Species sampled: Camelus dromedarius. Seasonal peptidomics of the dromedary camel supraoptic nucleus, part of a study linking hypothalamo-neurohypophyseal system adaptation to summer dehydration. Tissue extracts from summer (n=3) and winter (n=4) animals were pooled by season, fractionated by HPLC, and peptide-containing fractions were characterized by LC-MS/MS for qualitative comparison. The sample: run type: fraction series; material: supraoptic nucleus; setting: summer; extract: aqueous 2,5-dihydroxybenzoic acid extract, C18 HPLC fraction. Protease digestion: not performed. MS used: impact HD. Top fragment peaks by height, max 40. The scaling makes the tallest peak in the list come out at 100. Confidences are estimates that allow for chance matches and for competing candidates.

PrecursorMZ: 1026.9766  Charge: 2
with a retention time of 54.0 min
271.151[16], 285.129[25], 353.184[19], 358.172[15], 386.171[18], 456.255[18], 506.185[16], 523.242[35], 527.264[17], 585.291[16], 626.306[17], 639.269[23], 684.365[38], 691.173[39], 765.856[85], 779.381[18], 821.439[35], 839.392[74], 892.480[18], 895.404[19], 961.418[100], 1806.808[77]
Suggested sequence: AANEKAVHADFFNDFEDL (confident)
Modifications: none; Share of listed intensity explained: 72%; Organism: Camelus dromedarius; Measured neutral mass: 2051.939 Da; Order not shown by the fragments: A1-E4, K5-A6, D10-D14
Assigned peaks:
271.151[16] (unknown), 285.129[25] (unknown), 353.184[19] (unknown), 358.172[15] (a4), 386.171[18] (b4), 456.255[18] (unknown), 506.185[16] (unknown), 523.242[35] (y4), 527.264[17] (unknown), 585.291[16] (b6), 626.306[17] (unknown), 639.269[23] (unknown), 684.365[38] (b7), 691.173[39] (unknown), 765.856[85] (b14++), 779.381[18] (unknown), 821.439[35] (b8), 839.392[74] (b15++), 892.480[18] (b9), 895.404[19] (b16-NH3++), 961.418[100] (b17++), 1806.808[77] (b16)